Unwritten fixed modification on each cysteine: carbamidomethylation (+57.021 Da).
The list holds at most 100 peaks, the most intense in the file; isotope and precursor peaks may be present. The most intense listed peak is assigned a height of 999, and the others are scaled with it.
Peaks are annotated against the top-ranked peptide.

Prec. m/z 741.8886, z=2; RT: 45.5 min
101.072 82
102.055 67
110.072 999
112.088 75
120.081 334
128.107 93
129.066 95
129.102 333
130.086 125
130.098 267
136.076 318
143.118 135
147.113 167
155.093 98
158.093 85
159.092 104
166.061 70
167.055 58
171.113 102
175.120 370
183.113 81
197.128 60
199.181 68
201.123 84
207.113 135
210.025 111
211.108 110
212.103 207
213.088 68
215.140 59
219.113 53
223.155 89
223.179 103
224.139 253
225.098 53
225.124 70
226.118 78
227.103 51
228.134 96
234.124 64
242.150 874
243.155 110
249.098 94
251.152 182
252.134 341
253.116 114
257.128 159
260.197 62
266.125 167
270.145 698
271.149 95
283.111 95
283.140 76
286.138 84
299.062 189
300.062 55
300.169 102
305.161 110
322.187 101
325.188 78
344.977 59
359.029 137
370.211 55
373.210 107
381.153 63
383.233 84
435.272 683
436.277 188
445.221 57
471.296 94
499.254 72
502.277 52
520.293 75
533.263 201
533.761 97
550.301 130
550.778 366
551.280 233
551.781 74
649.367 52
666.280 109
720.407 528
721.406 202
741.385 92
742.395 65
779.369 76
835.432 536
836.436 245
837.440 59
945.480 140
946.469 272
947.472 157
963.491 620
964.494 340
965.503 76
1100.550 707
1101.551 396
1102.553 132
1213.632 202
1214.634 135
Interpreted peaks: 110.072 -> immonium H, 242.150 -> a2, 1100.550 -> y9, 270.145 -> b2, 435.272 -> y3, 963.491 -> y8, 835.432 -> y7, 720.407 -> y6, 1101.551 -> y9 M+1, 175.120 -> y1, 550.778 -> y9^2, 252.134 -> b2-H2O, 964.494 -> y8 M+1, 120.081 -> immonium F, 946.469 -> y8-NH3, 836.436 -> y7 M+1, 551.280 -> y9^2 M+1, 721.406 -> y6 M+1, 1213.632 -> y10, 436.277 -> y3 M+1, 251.152 -> int. LH, 266.125 -> int. HQ, 947.472 -> y8-NH3 M+1, 945.480 -> y8-H2O, 1214.634 -> y10 M+1, 143.118 -> int. AV-CO, 1102.553 -> y9 M+2, 550.301 -> y4, 253.116 -> b2-NH3, 305.161 -> y2-NH3, 243.155 -> a2 M+1, 171.113 -> int. AV, 322.187 -> y2, 271.149 -> b2 M+1, 129.066 -> a1, 223.155 -> int. LH-CO, 158.093 -> y1-NH3, 286.138 -> int. DAV, 383.233 -> b3, 101.072 -> immonium Q, 965.503 -> y8 M+2, 112.088 -> immonium R-NH3, 520.293 -> b4, 551.781 -> y9^2 M+2, 381.153 -> int. HQD, 837.440 -> y7 M+2, 502.277 -> b4-H2O, 649.367 -> y5
Sequence: (ac)-NLLHQDAVDLFR
Probability: 0.99
PTMs: acetylation on the N-terminus | Chemical formula: C66H103N19O20 | Matched intensity: 68% | Backbone bonds with an ion: 10 of 11 | Protein: Synaptojanin-2-binding protein (SYNJ2BP, P57105) | Protein's organism: Homo sapiens | Measured neutral mass: 1481.763 Da | Order taken from the database: N1-L2

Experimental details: The sample originates from Homo sapiens. Experimental condition: material: ejaculated spermatozoa. Enzyme: trypsin. Fragmentation used: HCD.